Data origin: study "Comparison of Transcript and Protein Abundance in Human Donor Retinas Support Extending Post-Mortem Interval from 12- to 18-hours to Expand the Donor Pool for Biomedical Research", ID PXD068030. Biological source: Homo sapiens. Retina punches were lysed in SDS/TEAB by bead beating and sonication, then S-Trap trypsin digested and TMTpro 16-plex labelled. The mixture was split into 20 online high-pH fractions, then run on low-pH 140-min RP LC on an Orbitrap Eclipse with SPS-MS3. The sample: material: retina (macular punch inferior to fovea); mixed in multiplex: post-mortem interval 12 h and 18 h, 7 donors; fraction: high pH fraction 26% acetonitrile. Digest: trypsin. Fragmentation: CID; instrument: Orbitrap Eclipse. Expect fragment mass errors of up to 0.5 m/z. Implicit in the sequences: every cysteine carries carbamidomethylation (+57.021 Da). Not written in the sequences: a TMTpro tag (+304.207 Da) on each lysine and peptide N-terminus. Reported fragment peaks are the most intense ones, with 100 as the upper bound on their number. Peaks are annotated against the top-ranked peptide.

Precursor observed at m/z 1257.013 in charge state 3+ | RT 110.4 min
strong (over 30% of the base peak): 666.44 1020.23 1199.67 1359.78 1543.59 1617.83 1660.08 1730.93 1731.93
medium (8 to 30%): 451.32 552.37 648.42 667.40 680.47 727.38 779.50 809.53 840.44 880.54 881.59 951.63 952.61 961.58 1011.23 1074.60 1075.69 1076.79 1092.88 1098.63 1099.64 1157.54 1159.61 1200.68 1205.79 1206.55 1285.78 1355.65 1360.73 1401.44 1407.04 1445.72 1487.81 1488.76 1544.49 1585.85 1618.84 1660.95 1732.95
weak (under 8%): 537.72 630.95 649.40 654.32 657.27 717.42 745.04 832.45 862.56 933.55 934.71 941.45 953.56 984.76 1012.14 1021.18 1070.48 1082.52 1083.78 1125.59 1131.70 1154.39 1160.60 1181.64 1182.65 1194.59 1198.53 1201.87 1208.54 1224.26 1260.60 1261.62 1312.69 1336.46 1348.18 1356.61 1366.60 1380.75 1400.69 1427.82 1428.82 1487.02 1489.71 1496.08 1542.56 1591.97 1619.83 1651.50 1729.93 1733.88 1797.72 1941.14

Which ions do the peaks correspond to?
451.32 = y1 | 552.37 = y2 | 666.44 = y3 | 779.50 = y4 | 880.54 = y5 | 951.63 = y6 | 1098.63 = y7 | 1199.67 = y8 | 1312.69 = y9 | 1427.82 = y10 | 1585.85 = y12 | 1020.23 = y16++ | 1076.79 = y17++ | 1205.79 = y19++ | 1348.18 = y22++ | 717.42 = b4 | 832.45 = b5 | 961.58 = b6 | 1074.60 = b7 | 1131.70 = b8 | 1260.60 = b9 | 1359.78 = b10 | 680.47 = b10++ | 1488.76 = b11 | 1617.83 = b12 | 809.53 = b12++ | 1730.93 = b13 | 1941.14 = b15 | 1092.88 = b17++ | 1285.78 = b21++ | 1445.72 = b24++ | 1660.08 = b28++ | 648.42 = y3-H2O | 862.56 = y5-H2O | 1181.64 = y8-H2O | 1182.65 = y8-NH3 | 1011.23 = y16-H2O++ | 1400.69 = b23-H2O++ | 1543.59 = b26-H2O++ | 667.40 = y3 isotope | 881.59 = y5 isotope | 952.61 = y6 isotope | 1075.69 = b7 isotope | 1099.64 = y7 isotope | 1200.68 = y8 isotope | 1261.62 = b9 isotope | 1360.73 = b10 isotope | 1428.82 = y10 isotope | 1489.71 = b11 isotope | 1618.84 = b12 isotope | 1731.93 = b13 isotope

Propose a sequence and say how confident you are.
LVTVDEIGEVEELPLNESADITFATLNTK (confidence 99%)

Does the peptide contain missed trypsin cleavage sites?
No site was missed.

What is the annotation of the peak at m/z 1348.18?
Ion: y22++. m/z: 1348.18. Corresponds to the last 22 residues (GEVEELPLNESADITFATLNTK), charge 2+.